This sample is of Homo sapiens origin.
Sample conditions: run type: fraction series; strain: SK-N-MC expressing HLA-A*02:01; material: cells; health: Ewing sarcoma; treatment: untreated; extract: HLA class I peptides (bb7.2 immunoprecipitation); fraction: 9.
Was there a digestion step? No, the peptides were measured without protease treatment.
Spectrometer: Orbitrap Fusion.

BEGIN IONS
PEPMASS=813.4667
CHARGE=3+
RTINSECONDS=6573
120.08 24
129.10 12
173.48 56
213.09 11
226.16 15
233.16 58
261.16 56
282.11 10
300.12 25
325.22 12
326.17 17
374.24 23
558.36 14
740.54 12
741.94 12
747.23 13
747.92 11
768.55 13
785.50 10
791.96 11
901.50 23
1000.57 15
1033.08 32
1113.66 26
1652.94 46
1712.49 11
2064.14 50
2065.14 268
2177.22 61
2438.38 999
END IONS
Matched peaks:
* 558.36 = y5
* 901.50 = y8 +DVE
* 1000.57 = y9 +V
* 1113.66 = y10 +L
* 2065.14 = y19
* 1033.08 = y19^2
* 261.16 = b2 +FI
* 374.24 = b3 +L
* 233.16 = a2
* 2438.38 = parent
* 282.11 = int(PDS-18)
* 300.12 = int(PDS)
* 325.22 = int(PKV)
* 326.17 = int(LPD)
* 120.08 = immonium F
Ranking:
1. FILPDSLPLDTLLVDVEPKVKS: 0.90
PTMs: none
Elemental formula: C114H188N24O34
Mass error: +2.6 ppm
Share of listed intensity explained: 82%
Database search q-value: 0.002
Species: Homo sapiens